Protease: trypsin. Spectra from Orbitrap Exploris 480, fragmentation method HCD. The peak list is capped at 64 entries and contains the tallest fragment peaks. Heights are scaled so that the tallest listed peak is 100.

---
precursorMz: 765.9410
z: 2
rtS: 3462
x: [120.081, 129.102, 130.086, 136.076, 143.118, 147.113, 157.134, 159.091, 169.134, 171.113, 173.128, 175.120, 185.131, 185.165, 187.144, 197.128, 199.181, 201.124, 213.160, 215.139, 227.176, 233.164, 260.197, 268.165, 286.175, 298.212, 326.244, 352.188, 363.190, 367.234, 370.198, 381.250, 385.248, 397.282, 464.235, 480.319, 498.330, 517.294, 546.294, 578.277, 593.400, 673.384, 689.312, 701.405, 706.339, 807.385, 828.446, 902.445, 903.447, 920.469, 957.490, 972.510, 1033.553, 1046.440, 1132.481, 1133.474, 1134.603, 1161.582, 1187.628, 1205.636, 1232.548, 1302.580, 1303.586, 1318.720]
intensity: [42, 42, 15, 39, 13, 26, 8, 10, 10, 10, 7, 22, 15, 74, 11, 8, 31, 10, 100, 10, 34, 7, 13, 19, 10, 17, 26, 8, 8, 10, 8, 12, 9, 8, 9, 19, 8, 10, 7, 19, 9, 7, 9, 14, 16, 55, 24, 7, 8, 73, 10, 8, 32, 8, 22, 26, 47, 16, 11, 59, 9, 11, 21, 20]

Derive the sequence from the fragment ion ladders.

At charge 2+, a precursor m/z of 765.9410 gives a neutral mass of 1529.867 Da.

The y-ion series, read from the C-terminus, with a start of 19.018 (water plus a proton):
y1 147.113: +128.095 = K
y3 363.190: +216.077 = tentatively D + T, or E + S, order unknown
y4 464.235: +101.045 = T
y5 578.277: +114.042 = N
y6 706.339: +128.062 = Q
y7 807.385: +101.046 = T
y8 920.469: +113.084 = L/I
y9 1033.553: +113.084 = L/I
y10 1134.603: +101.050 = T
y11 1205.636: +71.033 = A
y12 1318.720: +113.084 = L/I
Subtract the last y ion from the whole peptide (MH+): 212.15 = tentatively L/I + V, order unknown

From a start of one proton (1.007), the b ions read from the N-terminal end:
b2 213.160: +212.153 = tentatively L/I + V, order unknown
b3 326.244: +113.084 = L/I
b4 397.282: +71.038 = A
b5 498.330: +101.048 = T

So far the sequence reads <gap 212.153>LATLLTQNT<gap 216.077>K, with masses in place of the unread parts. I and L are not distinguished.

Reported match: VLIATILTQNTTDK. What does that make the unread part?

Gap 212.153 -> VL (212.152)
Gap 216.077 -> TD (216.075)
The whole peptide comes to 1529.866 Da, against 1529.867 measured.

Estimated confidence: very strong
Peak annotations: y1-18 129.102 | y1-17 130.086 | y1 147.113 | a2 185.165 | internal-TI-28 187.144 | internal-TI-18 197.128 | internal-LI-28 199.181 | b2 213.160 | internal-TI 215.139 | internal-LI 227.176 | internal-IAT-18 268.165 | internal-IAT 286.175 | internal-LIA 298.212 | b3 326.244 | y3 363.190 | b4 397.282 | y4 464.235 | b5-18 480.319 | b5 498.330 | y5 578.277 | b6-18 593.400 | y6-17 689.312 | y6 706.339 | y7 807.385 | y8-17 903.447 | y8 920.469 | y9 1033.553 | y10 1134.603 | y11-18 1187.628 | y11 1205.636 | y12 1318.720